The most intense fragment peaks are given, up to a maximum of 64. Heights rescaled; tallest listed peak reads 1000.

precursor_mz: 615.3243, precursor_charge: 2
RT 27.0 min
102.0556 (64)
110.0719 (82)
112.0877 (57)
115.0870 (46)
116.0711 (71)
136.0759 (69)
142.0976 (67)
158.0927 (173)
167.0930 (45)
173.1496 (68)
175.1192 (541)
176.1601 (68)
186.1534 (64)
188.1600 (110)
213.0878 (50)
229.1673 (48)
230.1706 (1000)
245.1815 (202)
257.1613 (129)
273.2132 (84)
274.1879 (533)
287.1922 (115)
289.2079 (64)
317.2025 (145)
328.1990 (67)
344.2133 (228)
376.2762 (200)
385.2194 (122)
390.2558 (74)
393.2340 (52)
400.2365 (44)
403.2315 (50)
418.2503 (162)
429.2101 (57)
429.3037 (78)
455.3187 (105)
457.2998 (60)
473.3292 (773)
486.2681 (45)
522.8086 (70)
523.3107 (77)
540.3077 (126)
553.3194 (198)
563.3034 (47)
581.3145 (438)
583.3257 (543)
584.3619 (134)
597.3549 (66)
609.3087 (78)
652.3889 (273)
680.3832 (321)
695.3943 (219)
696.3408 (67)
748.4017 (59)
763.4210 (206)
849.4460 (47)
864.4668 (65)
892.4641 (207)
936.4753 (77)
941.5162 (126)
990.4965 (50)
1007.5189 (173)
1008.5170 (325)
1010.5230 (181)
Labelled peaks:
175.1192,y1
274.1879,y2
403.2315,y3
317.2025,b1
418.2503,b2
581.3145,b3
680.3832,b4
158.0927,y1-17
257.1613,y2-17
385.2194,y3-18
486.2681,y4-64
748.4017,y6-64
849.4460,y7-64
400.2365,b2-18
563.3034,b3-18
763.4210,b5-64
892.4641,b6-64
289.2079,a1
390.2558,a2
553.3194,a3
652.3889,a4
583.3257,precursor-64^2+
102.0556,Imm-E
112.0877,Imm-R-17
136.0759,Imm-Y
230.1706,intact tag
Candidate peptides:
1. (tmt)-STYVM(ox)EVR | very strong
Calculated monoisotopic mass: 1228.6325 Da
Measured neutral mass: 1228.634 Da
Order not shown by the fragments: none

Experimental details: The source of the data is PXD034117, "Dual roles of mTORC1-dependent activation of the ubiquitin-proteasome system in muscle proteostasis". Sample source (organism): Mus musculus. Sample conditions: material: skeletal muscle. Proteolysis was carried out with trypsin. The measurements were made on Q Exactive HF.